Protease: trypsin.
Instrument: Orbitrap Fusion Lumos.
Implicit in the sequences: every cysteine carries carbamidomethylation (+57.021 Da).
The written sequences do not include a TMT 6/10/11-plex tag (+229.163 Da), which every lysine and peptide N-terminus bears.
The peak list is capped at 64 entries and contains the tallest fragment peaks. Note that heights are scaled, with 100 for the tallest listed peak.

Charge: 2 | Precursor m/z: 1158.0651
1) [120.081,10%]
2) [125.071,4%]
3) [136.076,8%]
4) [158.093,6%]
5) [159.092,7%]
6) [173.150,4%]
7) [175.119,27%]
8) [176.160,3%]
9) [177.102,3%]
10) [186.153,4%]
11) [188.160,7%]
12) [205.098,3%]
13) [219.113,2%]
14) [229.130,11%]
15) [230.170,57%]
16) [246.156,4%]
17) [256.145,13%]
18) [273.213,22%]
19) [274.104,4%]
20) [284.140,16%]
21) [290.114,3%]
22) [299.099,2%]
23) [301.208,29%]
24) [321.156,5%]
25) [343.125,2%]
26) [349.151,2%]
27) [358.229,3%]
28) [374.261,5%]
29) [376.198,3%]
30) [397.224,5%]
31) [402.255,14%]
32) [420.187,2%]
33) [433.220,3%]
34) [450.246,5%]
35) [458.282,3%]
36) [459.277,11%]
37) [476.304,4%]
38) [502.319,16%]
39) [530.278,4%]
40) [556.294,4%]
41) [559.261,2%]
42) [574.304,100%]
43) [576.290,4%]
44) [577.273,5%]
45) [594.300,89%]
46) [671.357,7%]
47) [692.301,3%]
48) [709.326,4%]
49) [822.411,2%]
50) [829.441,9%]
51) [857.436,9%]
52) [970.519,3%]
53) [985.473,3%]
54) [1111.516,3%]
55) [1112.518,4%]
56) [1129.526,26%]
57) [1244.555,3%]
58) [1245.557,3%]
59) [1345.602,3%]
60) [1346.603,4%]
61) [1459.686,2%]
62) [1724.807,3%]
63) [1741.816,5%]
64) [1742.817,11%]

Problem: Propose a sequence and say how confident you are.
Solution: ATGDPWLTDGSYLDGSGFAR
Probability: 99%

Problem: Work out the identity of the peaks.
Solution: {"imm(F)": 120.081, "imm(Y)": 136.076, "y1-NH3": 158.093, "imm(W)": 159.092, "y1": 175.119, "int(GF-CO)": 177.102, "int(GF)": 205.098, "int(FA)": 219.113, "y2-NH3": 229.130, "intact tag": 230.170, "y2": 246.156, "int(PW-CO)": 256.145, "a1": 273.213, "int(TGD)": 274.104, "int(PW)": 284.140, "b1": 301.208, "int(GSGF)": 349.151, "a2": 374.261, "y3-NH3": 376.198, "int(PWL)": 397.224, "b2": 402.255, "y4-NH3": 433.220, "y4": 450.246, "b3": 459.277, "b4-H2O": 556.294, "b4": 574.304, "y6-H2O": 576.290, "y6-NH3": 577.273, "y6": 594.300, "b5": 671.357, "y7-NH3": 692.301, "y7": 709.326, "y8": 822.411, "a6": 829.441, "b6": 857.436, "b7": 970.519, "y9": 985.473, "y11-H2O": 1111.516, "y11-H2O 13C": 1112.518, "y11": 1129.526, "y12": 1244.555, "y12 13C": 1245.557, "y13": 1345.602, "y13 13C": 1346.603, "y16-NH3": 1724.807, "y16": 1741.816}

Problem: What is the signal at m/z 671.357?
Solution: The signal at m/z 671.357 is annotated b5: the first 5 residues (ATGDP), charge 1+.